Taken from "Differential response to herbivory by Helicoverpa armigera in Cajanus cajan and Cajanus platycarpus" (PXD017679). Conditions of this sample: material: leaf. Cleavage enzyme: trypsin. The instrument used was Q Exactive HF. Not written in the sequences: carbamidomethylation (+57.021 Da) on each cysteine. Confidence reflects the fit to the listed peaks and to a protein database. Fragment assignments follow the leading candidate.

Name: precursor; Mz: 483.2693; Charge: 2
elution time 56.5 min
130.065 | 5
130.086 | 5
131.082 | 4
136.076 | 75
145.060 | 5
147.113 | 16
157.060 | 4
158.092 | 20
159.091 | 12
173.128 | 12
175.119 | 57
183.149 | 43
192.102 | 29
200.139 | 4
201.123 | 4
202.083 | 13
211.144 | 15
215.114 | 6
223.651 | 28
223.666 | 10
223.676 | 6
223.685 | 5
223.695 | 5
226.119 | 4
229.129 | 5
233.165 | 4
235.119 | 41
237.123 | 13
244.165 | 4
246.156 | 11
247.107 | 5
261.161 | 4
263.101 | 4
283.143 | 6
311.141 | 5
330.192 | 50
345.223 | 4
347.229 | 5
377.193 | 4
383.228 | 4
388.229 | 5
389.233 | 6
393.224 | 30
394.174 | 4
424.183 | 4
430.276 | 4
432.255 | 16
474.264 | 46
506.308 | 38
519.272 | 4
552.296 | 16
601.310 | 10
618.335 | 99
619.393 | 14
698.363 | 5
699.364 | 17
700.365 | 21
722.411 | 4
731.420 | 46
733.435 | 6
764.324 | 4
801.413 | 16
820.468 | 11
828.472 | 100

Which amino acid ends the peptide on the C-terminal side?
R = arginine.

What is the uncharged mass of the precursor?
The m/z less the proton mass (1.00728), all multiplied by 2, is 964.524 Da.

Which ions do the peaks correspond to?
828.472 y7, 618.335 y5, 175.119 y1, 330.192 b3-H2O, 474.264 parent-H2O++, 731.420 y6, 183.149 int PI-CO, 235.119 b2, 158.092 y1-NH3, 432.255 y4, 211.144 int PI, 159.091 Imm-W, 173.128 int SL-CO, 601.310 y5-NH3, 215.114 y2-NH3, 345.223 y3, 201.123 int SL

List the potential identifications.
HPIWSLGR - 99%